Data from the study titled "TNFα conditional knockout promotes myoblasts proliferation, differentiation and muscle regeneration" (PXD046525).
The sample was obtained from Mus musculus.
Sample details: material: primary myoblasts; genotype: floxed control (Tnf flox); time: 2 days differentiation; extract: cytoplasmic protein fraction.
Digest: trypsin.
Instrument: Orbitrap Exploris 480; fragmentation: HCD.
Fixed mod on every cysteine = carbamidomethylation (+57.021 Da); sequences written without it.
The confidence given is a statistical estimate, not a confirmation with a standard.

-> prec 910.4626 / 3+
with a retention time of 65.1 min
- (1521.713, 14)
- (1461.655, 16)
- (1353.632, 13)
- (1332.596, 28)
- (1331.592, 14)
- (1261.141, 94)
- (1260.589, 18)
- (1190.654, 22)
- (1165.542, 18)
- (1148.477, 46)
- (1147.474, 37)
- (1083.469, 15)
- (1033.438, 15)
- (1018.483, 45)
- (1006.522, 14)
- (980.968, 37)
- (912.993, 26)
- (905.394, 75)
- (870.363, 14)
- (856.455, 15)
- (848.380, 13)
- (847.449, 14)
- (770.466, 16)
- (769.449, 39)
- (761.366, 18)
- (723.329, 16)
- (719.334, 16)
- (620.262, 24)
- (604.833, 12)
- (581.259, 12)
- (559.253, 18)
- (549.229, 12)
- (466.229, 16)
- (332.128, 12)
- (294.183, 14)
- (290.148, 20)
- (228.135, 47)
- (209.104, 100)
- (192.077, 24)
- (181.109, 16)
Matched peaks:
- 290.148: y2
- 549.229: y5
- 620.262: y6
- 719.334: y7
- 848.380: y8
- 905.394: y9
- 1018.483: y10
- 1165.542: y11
- 1353.632: y13
- 1521.713: y15
- 761.366: y15++
- 980.968: y20++
- 1261.141: y25++
- 209.104: b2
- 769.449: b7
- 604.833: b12++
- 856.455: b17++
- 912.993: b18++
- 1190.654: b12-H2O
- 847.449: b17-H2O++
- 181.109: a2
Best match: AHPRPPLPPGTSPASTFLGEVASGDDR
Certainty: fairly high, 90%
Modified residues: none; Chemical formula: C119H185N35O39; Share of listed intensity explained: 62%; Backbone bonds with an ion: 12 of 26; Protein match: Phosphatidylinositol 3,4,5-trisphosphate 5-phosphatase 2 (Inppl1, Q6P549); Residues: 1094-1120
Another precursor seems to contribute: LNMEAINYM(ox)AADGDFK, charge 2, m/z 909.91; its peaks: b2 228.135, y2 294.183, y4 466.229, b5 559.253, y5 581.259, y7 723.329, y8 870.363, y9 1033.438, y10 1147.474, y12 1331.592